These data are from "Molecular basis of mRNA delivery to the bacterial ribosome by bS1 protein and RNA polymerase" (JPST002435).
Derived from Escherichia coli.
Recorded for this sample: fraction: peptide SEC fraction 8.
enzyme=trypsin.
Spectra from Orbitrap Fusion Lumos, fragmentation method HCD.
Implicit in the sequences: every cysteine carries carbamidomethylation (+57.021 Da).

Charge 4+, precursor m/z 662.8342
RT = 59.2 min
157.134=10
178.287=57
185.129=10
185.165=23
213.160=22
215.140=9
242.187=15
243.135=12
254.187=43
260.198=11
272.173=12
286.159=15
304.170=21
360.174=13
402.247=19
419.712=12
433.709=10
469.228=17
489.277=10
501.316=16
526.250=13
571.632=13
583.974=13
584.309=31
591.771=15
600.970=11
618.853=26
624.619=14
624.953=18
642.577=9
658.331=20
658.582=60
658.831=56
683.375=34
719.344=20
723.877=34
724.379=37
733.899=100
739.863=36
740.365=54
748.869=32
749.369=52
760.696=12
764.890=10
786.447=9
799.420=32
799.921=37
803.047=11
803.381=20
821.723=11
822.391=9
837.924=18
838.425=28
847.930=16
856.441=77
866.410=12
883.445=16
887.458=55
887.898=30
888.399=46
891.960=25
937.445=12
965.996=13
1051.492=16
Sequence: SKLENM[Oxidation]FANMTEGEVHEVNIVLK (prob. 0.90)
Molecular formula: C114H186N30O38S2
Precursor mass error: +3.4 ppm
Precursor neutral mass: 2647.308 Da
Stretches of unproven order: S1-M6, G13-V21, L22-K23
Peak labels: y13(2+) (733.899); y15(2+) (856.441); precursor-NH3(4+) (658.582); precursor-NH3(4+) iso1 (658.831); y14(2+) iso1 (799.921); y12(2+) (683.375); y14(2+) (799.420); y11(2+) (618.853); y16(2+) (891.960); precursor-H2O(4+) (658.331); b6 (719.344); b8(2+) (469.228); y16-NH3(2+) (883.445); y15-NH3(2+) (847.930); b9 (1051.492); b10(2+) (591.771); y2-H2O (242.187); b6(2+) (360.174); b9(2+) (526.250); b7 (866.410); b8 (937.445); y2 (260.198); b7(2+) (433.709)